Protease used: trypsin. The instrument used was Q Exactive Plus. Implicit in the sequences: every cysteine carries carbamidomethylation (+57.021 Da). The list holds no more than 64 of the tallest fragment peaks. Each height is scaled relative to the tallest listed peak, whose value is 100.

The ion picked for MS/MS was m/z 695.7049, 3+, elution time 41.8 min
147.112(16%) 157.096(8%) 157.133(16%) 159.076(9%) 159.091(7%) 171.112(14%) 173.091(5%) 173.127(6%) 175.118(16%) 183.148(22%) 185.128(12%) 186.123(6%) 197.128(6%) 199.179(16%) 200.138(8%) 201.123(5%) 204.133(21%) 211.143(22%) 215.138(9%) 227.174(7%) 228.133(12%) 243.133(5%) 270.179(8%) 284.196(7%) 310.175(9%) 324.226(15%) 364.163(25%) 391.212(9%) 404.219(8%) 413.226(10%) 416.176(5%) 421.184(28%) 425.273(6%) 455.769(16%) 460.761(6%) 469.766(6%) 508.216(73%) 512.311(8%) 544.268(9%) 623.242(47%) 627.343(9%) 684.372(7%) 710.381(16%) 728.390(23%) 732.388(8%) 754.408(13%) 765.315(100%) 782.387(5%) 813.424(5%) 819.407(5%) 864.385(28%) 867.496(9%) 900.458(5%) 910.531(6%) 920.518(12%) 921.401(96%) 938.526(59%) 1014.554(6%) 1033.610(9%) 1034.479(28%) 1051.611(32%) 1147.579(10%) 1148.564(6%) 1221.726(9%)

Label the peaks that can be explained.
147.112 y1; 204.133 y2; 364.163 y3; 421.184 y4; 508.216 y5; 623.242 y6; 765.315 y8; 864.385 y9; 921.401 y10; 1034.479 y11; 1147.579 y12; 185.128 b2; 627.343 b6; 728.390 b7; 413.226 b8++; 938.526 b9; 469.766 b9++; 1051.611 b10; 186.123 y2-H2O; 813.424 y17-H2O++; 710.381 b7-H2O; 404.219 b8-H2O++; 920.518 b9-H2O; 460.761 b9-H2O++; 157.133 a2; 910.531 a9; 157.096 int. GV; 171.112 int. IG; 183.148 int. PI-CO; 199.179 int. II-CO; 211.143 int. PI; 227.174 int. II; 228.133 int. GVA; 270.179 int. IGV; 284.196 int. IIG; 324.226 int. PII; 416.176 int. EGQT; 425.273 int. TPII

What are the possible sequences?
ALKEGQTPIIIGVAADSGCGK (prob. 0.99)

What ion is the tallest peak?
The m/z 765.315 peak is y8, meaning the last 8 residues (AADSGCGK), charge 1+.

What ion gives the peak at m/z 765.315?
At m/z 765.315: y8, corresponding to the last 8 residues (AADSGCGK), charge 1+.

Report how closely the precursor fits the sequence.
From the calculated m/z, 695.7051, an error of -0.3 ppm follows.

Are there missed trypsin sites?
The missed-cleavage count is 1, with no cut after K3.